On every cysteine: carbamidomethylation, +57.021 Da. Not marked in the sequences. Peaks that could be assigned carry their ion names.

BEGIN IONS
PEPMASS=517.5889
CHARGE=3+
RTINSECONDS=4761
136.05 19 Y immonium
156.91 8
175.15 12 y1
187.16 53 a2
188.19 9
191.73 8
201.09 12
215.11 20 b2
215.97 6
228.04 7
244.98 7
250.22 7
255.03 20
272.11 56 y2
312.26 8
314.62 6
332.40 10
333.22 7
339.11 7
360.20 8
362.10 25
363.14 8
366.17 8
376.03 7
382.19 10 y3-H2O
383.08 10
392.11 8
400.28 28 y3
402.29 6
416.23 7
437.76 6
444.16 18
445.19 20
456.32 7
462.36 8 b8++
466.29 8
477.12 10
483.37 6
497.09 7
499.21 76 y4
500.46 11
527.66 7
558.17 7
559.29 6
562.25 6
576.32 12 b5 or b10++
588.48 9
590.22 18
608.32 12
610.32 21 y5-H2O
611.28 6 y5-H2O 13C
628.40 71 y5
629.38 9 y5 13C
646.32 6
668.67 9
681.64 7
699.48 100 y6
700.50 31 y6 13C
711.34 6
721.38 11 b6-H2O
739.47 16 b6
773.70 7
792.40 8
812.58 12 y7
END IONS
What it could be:
1. TLMDDYLAEVQPR	secure, 99%
PTMs: none; Mass error: +0.1 ppm; Backbone bonds with an ion: 8 of 12; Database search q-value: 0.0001; From protein: Branched-chain-amino-acid aminotransferase (ilvE, A0A1P8QTZ3); Protein positions: 279-291; Organism: Methylorubrum extorquens

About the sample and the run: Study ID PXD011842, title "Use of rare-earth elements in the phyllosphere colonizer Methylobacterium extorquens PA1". The sample was taken from Methylorubrum extorquens PA1. The sample: strain: PA1; material: bacterial cells. Digestion protease: trypsin. Fragment spectra were generated by HCD and measured on Orbitrap Fusion. Low-resolution MS/MS; allow 0.5 m/z on fragment masses.